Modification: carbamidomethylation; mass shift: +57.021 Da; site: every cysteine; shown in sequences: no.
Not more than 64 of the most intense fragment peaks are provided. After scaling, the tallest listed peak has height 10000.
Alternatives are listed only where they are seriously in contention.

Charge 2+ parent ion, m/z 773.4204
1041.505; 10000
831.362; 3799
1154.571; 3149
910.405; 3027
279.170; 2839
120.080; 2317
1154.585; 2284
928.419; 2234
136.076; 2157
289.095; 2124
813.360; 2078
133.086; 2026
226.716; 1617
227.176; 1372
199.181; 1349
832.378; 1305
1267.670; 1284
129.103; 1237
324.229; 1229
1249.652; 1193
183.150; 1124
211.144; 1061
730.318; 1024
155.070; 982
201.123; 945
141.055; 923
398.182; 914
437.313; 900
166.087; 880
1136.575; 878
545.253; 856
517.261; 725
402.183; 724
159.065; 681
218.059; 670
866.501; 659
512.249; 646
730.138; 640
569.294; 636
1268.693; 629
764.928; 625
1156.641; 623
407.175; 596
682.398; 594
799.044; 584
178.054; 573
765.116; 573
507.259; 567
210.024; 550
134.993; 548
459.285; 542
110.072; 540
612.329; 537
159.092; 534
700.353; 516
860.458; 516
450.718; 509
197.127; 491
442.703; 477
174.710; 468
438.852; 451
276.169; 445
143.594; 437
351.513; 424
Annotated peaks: imm(F) (120.080), y1+ (166.087), internal PI-CO (183.150), internal IL-CO (199.181), internal PI (211.144), b2+ (218.059), internal IL (227.176), y2+ (279.170), b3+ (289.095), internal PIL (324.229), b4+ (402.183), internal PILL (437.313), b7+ (730.318), b8-H2O+ (813.360), b8+ (831.362), b9-H2O+ (910.405), b9+ (928.419), b10+ (1041.505), b11-H2O+ (1136.575), b11+ (1154.585), b12-H2O+ (1249.652), b12+ (1267.670)
Leading candidate: CGAIAEQTPILLLF, 99%
Modifications: only the fixed ones
Chemical formula: C71H116N16O20S
Theoretical neutral mass: 1544.8273 Da
Precursor error: -0.6 ppm
Intensity explained: 57%
Protein: Leucine-rich PPR motif-containing protein, mitochondrial (LRPPRC, P42704)
Residues: 1277-1290
Neutral mass: 1544.826 Da
Stretches of unproven order: C1-G2, A5-Q7

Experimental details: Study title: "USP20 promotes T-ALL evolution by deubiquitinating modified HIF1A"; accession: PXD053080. Sampled organism(s): Homo sapiens. Sample details: material: cell lysate immunoprecipitate; genotype: USP20-Flag overexpression; treatment: control IgG pull-down. Proteolysis: trypsin. The instrument used was Orbitrap Exploris 480. Note that fragments of known charge are reported as if singly charged.